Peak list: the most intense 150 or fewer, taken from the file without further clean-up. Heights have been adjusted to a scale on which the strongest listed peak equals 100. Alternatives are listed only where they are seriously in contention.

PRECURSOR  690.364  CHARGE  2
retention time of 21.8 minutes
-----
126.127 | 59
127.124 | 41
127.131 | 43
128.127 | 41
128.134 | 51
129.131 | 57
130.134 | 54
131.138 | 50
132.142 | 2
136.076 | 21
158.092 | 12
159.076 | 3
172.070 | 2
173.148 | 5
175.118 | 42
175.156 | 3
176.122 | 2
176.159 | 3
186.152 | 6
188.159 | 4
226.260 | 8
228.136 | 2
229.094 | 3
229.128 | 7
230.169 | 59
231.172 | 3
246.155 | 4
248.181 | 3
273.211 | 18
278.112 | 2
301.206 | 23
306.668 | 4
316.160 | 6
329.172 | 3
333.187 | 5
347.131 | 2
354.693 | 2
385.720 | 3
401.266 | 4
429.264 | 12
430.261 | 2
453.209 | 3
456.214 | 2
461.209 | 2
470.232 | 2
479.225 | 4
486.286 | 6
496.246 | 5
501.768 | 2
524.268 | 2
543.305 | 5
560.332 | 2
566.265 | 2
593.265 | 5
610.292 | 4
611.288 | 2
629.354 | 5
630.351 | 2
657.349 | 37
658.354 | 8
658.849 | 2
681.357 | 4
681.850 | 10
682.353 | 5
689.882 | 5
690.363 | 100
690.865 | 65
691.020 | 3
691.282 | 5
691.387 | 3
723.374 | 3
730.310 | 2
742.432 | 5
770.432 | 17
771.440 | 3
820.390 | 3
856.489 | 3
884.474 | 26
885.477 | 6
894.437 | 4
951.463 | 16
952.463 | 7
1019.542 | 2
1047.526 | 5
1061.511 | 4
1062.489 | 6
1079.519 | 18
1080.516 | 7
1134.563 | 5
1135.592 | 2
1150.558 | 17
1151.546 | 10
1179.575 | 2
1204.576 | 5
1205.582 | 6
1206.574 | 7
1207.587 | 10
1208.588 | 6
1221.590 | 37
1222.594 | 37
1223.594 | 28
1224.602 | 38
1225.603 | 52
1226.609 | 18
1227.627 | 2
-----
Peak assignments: tag reporter at 126.127 | tag reporter at 127.124 | tag reporter at 127.131 | tag reporter at 128.127 | tag reporter at 128.134 | tag reporter at 129.131 | tag reporter at 130.134 | tag reporter at 131.138 | tag reporter isotope at 132.142 | Y immonium at 136.076 | y1-NH3 at 158.092 | int(SA) at 159.076 | int(GN) at 172.070 | y1 at 175.118 | y1 isotope at 176.122 | int(GGN) at 229.094 | y2-NH3 at 229.128 | intact tag at 230.169 | intact tag isotope at 231.172 | y2 at 246.155 | a1 at 273.211 | int(NY) at 278.112 | b1 at 301.206 | y3-NH3 at 316.160 | y3 at 333.187 | a2 at 401.266 | b2 at 429.264 | y4-NH3 at 479.225 | b3 at 486.286 | y4 at 496.246 | b4 at 543.305 | y5-NH3 at 593.265 | y5 at 610.292 | a5 at 629.354 | b5 at 657.349 | b5 isotope at 658.354 | precursor-H2O++ at 681.357 | precursor-NH3++ at 681.850 | precursor-NH3++ isotope at 682.353 | precursor++ at 690.363 | precursor++ isotope at 690.865 | y6 at 723.374 | b6 at 770.432 | b6 isotope at 771.440 | y7-NH3 at 820.390 | b7 at 884.474 | b7 isotope at 885.477 | y8 at 894.437 | y9 at 951.463 | y9 isotope at 952.463 | y10-H2O at 1061.511 | y10-NH3 at 1062.489 | y10 at 1079.519 | y10 isotope at 1080.516 | b9 at 1134.563
Best match: (+229.16)-AQGGNLNYSAR [near certain, 99%]
Theoretical neutral mass: 1378.7156 Da | Cleavages seen: 10 of 10 | From protein: Lysosomal dipeptide transporter MFSD1 (MFSD1, Q9H3U5) | Protein positions: 444-454 | Measured neutral mass: 1378.713 Da | Stretches of unproven order: none

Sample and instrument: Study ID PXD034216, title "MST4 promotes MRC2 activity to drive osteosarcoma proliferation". The material is from Homo sapiens. The sample: strain: SaOS-2; material: osteosarcoma cells; tmt mix: MST4 overexpression and empty vector control, three replicates each. Peptides were generated by digestion with trypsin. For these measurements the instrument was Orbitrap Fusion and fragmentation was done by HCD.